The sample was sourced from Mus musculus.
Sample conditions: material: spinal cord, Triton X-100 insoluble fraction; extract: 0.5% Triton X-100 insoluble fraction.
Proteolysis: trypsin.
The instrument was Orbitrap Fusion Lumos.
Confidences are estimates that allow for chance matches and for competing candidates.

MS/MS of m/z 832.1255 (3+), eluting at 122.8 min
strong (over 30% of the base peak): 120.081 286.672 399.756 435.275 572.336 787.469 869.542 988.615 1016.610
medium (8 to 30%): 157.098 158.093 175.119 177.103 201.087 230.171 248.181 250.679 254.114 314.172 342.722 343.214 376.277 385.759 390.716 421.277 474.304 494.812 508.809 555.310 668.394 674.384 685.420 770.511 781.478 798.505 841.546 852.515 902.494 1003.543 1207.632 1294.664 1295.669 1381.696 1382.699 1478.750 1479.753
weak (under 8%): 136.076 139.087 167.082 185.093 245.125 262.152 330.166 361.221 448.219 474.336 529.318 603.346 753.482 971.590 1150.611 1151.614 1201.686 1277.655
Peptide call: (+229.16)-RADILAFPSSGFTDLAEIVSR
Probability: 99%
Elemental formula: C109[13C]4H181N28[15N]O34
Intensity explained: 87%
Backbone bonds with an ion: 18 of 20
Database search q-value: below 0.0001
Residues the ladder does not order: R1-D3
What each peak is: 175.119 (y_1), 262.152 (y_2), 361.221 (y_3), 474.304 (y_4), 603.346 (y_5), 674.384 (y_6), 787.469 (y_7), 902.494 (y_8), 1003.543 (y_9), 1150.611 (y_10), 1207.632 (y_11), 1294.664 (y_12), 1381.696 (y_13), 1478.750 (y_14), 572.336 (b_3), 286.672 (b_3++), 685.420 (b_4), 343.214 (b_4++), 798.505 (b_5), 399.756 (b_5++), 869.542 (b_6), 435.275 (b_6++), 1016.610 (b_7), 508.809 (b_7++), 158.093 (y_1-NH3), 245.125 (y_2-NH3), 555.310 (b_3-NH3), 668.394 (b_4-NH3), 781.478 (b_5-NH3), 852.515 (b_6-NH3), 1151.614 (b_20-H2O++), 770.511 (a_5), 841.546 (a_6), 988.615 (a_7), 157.098 (internal-PS-CO), 167.082 (internal-PS-H2O), 185.093 (internal-PS), 201.087 (internal-AE), 314.172 (internal-LAE), 330.166 (internal-TDL), 120.081 (F immonium), 230.171 (tag ion), 1295.669 (y_12 M+1), 1382.699 (y_13 M+1), 1479.753 (y_14 M+1)